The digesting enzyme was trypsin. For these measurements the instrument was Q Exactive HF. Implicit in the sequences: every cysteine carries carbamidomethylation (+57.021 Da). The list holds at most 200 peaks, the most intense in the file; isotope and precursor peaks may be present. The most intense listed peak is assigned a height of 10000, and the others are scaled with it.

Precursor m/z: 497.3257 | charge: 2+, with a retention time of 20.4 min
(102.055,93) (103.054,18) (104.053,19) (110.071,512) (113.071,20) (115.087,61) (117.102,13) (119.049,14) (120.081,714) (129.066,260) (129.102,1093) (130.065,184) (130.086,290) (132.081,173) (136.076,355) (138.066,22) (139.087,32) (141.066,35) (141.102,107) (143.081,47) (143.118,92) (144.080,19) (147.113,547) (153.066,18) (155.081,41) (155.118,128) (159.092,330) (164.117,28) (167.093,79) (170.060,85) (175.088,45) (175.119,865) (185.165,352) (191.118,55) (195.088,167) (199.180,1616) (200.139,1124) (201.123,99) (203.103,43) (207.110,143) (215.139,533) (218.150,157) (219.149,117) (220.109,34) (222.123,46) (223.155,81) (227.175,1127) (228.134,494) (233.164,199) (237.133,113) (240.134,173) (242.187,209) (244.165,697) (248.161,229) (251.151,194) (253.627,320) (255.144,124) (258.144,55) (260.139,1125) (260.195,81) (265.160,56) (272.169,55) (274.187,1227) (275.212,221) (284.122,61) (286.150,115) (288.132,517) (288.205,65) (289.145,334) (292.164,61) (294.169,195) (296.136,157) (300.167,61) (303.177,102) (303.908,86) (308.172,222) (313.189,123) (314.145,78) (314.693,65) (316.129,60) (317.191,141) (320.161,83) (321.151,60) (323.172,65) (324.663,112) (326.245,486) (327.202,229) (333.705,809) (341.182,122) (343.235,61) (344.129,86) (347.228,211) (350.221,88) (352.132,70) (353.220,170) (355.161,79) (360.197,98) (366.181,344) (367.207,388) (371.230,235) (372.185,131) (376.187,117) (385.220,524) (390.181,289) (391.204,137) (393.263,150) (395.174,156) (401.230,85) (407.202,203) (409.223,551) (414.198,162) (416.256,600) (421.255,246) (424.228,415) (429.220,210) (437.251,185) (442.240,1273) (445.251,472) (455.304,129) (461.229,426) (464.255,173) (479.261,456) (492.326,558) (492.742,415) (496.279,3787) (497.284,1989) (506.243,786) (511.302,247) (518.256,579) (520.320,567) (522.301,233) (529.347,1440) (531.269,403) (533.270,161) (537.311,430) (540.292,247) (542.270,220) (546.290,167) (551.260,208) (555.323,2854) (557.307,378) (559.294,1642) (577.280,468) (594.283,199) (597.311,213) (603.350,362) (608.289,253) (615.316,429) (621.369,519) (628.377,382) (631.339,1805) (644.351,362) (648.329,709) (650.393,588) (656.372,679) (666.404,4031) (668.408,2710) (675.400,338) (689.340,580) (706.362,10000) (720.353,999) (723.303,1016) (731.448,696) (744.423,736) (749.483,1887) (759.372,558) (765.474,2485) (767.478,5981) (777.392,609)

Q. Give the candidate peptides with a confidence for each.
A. LIVILGHTK
Confidence: confident, 99%

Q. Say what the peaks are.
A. 147.113: y1 | 248.161: y2 | 385.220: y3 | 442.240: y4 | 555.323: y5 | 668.408: y6 | 767.478: y7 | 227.175: b2 | 326.245: b3 | 129.102: y1-H2O | 130.086: y1-NH3 | 367.207: y3-H2O | 424.228: y4-H2O | 537.311: y5-H2O | 650.393: y6-H2O | 199.180: a2 | 296.136: internal GHT | 308.172: internal LGH | 421.255: internal ILGH | 110.071: H immonium

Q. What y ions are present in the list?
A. y1, y2, y3, y4, y5, y6 and y7.

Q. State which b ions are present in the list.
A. b2 and b3.

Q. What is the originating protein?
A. Carbonic anhydrase (PPAR00522_LOCUS15150, A0A7S0VDS3, Polytomella parva), residues 128 to 136.